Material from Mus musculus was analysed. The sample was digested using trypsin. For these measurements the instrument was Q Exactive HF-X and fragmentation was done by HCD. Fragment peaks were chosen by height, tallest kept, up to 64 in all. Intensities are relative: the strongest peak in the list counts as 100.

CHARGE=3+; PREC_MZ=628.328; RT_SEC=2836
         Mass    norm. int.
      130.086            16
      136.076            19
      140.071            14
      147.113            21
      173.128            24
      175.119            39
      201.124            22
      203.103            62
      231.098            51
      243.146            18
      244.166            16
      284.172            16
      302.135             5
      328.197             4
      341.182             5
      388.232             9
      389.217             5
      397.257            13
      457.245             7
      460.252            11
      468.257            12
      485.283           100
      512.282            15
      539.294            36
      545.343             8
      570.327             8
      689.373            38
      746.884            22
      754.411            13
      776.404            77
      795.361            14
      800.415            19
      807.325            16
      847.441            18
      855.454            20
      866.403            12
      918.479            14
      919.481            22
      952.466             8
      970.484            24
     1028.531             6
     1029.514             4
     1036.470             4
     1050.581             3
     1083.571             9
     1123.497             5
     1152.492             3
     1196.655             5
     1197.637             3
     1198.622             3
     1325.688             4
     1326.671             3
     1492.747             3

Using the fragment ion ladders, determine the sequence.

Precursor m/z 628.328, charge 3+, neutral mass 1881.962 Da.

In the y series, reading runs from the C-terminus and begins at water plus a proton (19.018):
y1 147.113: +128.095 = K
y2 284.172: +137.059 = H
y3 397.257: +113.085 = L/I
y4 512.282: +115.025 = D
y6 754.411: +242.129 = possibly E + L/I, or K + N
y7 855.454: +101.043 = T
y8 970.484: +115.030 = D
y9 1083.571: +113.087 = L/I
y10 1196.655: +113.084 = L/I
y11 1325.688: +129.033 = E
Remaining mass between the last y ion and MH+: 557.28 = an unread stretch

Stepping through the b ions from the N-terminus, beginning from a proton (1.007):
b2 231.098: +230.091 = possibly E + T, or M + V
b3 302.135: +71.037 = A
b? 800.415: +498.280 = an unread stretch
b? 1028.531: +228.116 = possibly D + L/I, or E + V

Joining the ladders at b 302.135 and y 1325.688: 256.15 = possibly K + Q

The steps fix <230.091>A<256.15>ELLDT<242.129>DLHK, where a mass stands for residues that they leave open. I and L are not distinguished.

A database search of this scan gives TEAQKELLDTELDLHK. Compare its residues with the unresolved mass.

The gap of 230.091 is TE, calculated 230.090.
The gap of 256.15 is QK, calculated 256.154.
The gap of 242.129 is EL, calculated 242.127.
Its calculated mass is 1881.968 Da, and the precursor gives 1881.962.

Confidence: high, 99%
What each peak is: 147.113 [y1], 284.172 [y2], 397.257 [y3], 512.282 [y4], 754.411 [y6], 855.454 [y7], 970.484 [y8], 1083.571 [y9], 1196.655 [y10], 1325.688 [y11], 231.098 [b2], 302.135 [b3], 800.415 [b7], 1028.531 [b9], 130.086 [y1-NH3], 952.466 [y8-H2O], 203.103 [a2], 328.197 [int(AQK)]